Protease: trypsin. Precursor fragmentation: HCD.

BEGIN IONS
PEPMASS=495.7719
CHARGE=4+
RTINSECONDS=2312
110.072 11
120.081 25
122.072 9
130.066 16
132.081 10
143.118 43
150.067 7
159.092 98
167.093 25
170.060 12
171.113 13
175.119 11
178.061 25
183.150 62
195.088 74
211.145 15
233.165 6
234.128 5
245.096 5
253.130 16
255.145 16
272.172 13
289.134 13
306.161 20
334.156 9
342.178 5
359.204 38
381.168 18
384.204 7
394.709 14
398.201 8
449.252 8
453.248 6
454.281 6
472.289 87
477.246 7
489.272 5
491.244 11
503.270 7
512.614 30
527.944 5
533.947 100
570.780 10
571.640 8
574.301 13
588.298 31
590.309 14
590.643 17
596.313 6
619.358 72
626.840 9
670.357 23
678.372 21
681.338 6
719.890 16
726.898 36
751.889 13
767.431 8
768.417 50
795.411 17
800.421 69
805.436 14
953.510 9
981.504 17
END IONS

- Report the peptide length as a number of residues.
  A total of 17 residues.

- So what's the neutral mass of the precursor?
  That works out to 1979.058 Da: (m/z − 1.00728) × 4.

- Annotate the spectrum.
  175.119: y1 +R; 272.172: y2 +P; 359.204: y3 +S; 472.289: y4 +L; 619.358: y5 +F; 805.436: y6 +W; 678.372: y11^2+; 751.889: y12^2+ +M[Oxidation]; 800.421: y13^2+ +P; 533.947: y13^3+; 571.640: y14^3+ +L; 453.248: y15^4+ +P; 171.113: b2 +AV; 255.145: y2-17; 342.178: y3-17; 454.281: y4-18; 394.709: y6-17^2+; 981.504: y8-18; 719.890: y12-64^2+; 768.417: y13-64^2+; 143.118: a2; 167.093: internal-GH-28; 183.150: internal-PL-28; 195.088: internal-GH; 211.145: internal-PL; 245.096: internal-PM[Oxidation]; 306.161: internal-WF-28; 334.156: internal-WF; 381.168: internal-GHW; 110.072: imm(H); 120.081: imm(F); 159.092: imm(W)

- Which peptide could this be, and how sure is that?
  AVPLPM[Oxidation]TVRGHWFLSPR (99%)